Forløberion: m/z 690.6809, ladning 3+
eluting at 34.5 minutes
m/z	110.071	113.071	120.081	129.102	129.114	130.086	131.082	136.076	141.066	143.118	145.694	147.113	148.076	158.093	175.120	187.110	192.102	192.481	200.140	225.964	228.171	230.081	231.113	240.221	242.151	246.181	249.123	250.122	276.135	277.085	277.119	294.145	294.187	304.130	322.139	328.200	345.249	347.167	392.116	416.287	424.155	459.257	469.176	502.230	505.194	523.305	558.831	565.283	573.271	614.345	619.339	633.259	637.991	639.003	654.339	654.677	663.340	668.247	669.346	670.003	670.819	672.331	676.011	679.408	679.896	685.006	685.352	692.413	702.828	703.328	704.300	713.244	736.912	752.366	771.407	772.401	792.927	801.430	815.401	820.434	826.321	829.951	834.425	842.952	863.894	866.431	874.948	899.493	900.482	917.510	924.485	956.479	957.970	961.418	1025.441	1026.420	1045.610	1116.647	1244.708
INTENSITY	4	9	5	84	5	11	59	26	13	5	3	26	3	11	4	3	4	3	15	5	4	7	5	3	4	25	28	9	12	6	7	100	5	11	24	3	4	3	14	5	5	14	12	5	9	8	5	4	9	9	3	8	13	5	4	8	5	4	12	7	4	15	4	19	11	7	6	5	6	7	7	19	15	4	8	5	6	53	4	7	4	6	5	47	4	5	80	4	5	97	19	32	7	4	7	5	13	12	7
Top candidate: (cam)-TYM(ox)EDLQAKPEFQAVVK
How sure: fair, 80%
Fragment annotation: imm. F (120.08), y1-H2O (129.10), y1-NH3 (130.09), a1 (131.08), imm. Y (136.08), y1 (147.11), internal-AK (200.14), y2-H2O (228.17), internal-LQ (242.15), y2 (246.18), internal-EF-CO (249.12), internal-FQ (276.14), internal-M(ox)E (277.09), internal-EF (277.12), a2 (294.15), b2-H2O (304.13), b2 (322.14), internal-QAK (328.20), y3 (345.25), y4 (416.29), y8++ (459.26), b3 (469.18), internal-PEFQ (502.23), internal-M(ox)EDL (505.19), y9++ (523.31), y10++ (558.83), internal-PEFQA (573.27), y11-NH3++ (614.35), y16+++ (637.99), precursor-CH4SO+++ (669.35), internal-PEFQAV (672.33), precursor-NH3+++ (685.01), b5 (713.24), y13++ (736.91), y14-NH3++ (792.93), y14++ (801.43), b6 (826.32), y15-CH4SO++ (842.95), y15-NH3++ (866.43), y15++ (874.95), y8-H2O (899.49), y8-NH3 (900.48), y8 (917.51), y16-CH4SO++ (924.49), y16++ (956.48), y9 (1045.61), y10 (1116.65), y11 (1244.71)

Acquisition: Organism of origin: Scophthalmus maximus. Sample details: material: liver lipid droplets; time: 48 hours post-injection; treatment: PBS injection (control). The digest was prepared with trypsin. Spectra from Q Exactive HF, fragmentation method HCD.